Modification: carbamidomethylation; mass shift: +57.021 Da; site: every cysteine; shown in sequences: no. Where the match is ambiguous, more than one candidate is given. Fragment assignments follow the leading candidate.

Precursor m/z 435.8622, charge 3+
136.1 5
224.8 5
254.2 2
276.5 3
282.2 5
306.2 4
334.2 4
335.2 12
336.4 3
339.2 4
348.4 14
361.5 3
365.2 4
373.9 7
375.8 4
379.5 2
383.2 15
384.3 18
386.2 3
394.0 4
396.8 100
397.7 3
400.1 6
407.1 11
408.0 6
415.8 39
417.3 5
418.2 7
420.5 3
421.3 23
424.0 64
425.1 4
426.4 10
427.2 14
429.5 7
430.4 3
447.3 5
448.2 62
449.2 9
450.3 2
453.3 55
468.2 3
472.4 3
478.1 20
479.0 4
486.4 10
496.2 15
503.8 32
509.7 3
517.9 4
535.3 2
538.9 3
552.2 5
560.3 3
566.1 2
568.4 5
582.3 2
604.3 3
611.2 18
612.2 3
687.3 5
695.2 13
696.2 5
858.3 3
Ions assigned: immonium Y = 136.1; y4++ = 306.2; y2 = 335.2; b5++ = 348.4; y5++ = 386.2; b3 or b6-NH3++ = 421.3; y3 = 448.2; y3 isotope = 449.2; b7++ = 486.4; b4 = 535.3; y4 = 611.2; y4 isotope = 612.2; b5 = 695.2; b5 isotope = 696.2; b6 = 858.3
Suggested sequence: KYENCYLCR
Confidence: 0.99
Other candidates: -
Modified residues: only the fixed ones
Molecular formula: C55H84N16O17S2
Calculated monoisotopic mass: 1304.5642 Da
Backbone bonds with an ion: 4 of 8
Residues whose order the peaks leave open: K1-N4, C8-R9

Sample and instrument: Sample source (organism): Magallana gigas. Recorded for this sample: material: gill mitochondria; extract: phosphoprotein-enriched mitochondrial proteins. The proteins underwent trypsin digestion. The fragment scans are low resolution (about ±0.5 m/z).